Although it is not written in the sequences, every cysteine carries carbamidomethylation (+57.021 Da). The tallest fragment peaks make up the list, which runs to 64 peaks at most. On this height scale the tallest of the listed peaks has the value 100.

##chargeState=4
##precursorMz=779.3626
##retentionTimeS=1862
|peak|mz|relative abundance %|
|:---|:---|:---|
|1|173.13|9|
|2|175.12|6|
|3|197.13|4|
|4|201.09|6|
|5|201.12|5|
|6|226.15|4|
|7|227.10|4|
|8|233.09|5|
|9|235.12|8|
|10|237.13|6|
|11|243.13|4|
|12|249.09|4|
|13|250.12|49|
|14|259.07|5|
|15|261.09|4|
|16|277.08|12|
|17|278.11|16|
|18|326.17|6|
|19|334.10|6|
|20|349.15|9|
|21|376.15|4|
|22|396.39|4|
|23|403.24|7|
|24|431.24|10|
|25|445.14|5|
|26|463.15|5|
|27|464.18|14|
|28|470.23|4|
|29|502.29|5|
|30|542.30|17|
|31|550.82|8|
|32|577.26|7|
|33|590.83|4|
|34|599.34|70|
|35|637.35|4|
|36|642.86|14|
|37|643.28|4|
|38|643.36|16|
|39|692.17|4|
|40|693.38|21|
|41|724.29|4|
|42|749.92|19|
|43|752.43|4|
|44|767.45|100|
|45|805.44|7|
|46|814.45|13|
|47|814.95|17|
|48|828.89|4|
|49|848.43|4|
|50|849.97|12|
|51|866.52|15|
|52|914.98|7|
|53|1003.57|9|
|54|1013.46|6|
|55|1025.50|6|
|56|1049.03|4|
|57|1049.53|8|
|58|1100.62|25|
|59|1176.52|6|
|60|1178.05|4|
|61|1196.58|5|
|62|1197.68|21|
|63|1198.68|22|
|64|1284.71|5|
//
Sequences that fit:
- NYADIM[Oxidation]TEGEM[Oxidation]EAELTSPPHVPKPVGNR 99%
Measured neutral mass: 3113.421 Da | Residues the ladder does not order: N1-Y2, T7-E12, P22-K23, P24-N27
Fragment annotation:
y1	175.12
y5	542.30
y7	767.45
y8	866.52
y9	1003.57
y9(2+)	502.29
y10	1100.62
y10(2+)	550.82
y11	1197.68
y11(2+)	599.34
y12	1284.71
y12(2+)	642.86
y13(2+)	693.38
y14(2+)	749.92
y15(2+)	814.45
y16(2+)	849.97
b2	278.11
b3	349.15
b4	464.18
b5	577.26
b6	724.29
y11-17(2+)	590.83
y15-18(2+)	805.44
b2-17	261.09
a2	250.12
internal-VP	197.13
internal-EA	201.09
internal-PK	226.15
internal-PH	235.12
internal-HV	237.13
internal-EL	243.13
internal-M[Oxidation]T	249.09
internal-EM[Oxidation]-18	259.07
internal-EM[Oxidation]	277.08
internal-GEM[Oxidation]	334.10
internal-DIM[Oxidation]	376.15
internal-PPHV	431.24
internal-EGEM[Oxidation]	463.15
y12(2+) isotope	643.36
y15(2+) isotope	814.95
y11 isotope	1198.68

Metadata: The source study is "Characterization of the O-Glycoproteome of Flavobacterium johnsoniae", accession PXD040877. Source species: Flavobacterium johnsoniae UW101. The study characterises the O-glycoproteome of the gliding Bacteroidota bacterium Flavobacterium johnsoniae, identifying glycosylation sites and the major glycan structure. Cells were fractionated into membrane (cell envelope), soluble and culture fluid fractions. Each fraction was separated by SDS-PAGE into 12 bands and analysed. The proteins had been digested by trypsin. Acquisition was done on Orbitrap Fusion Lumos.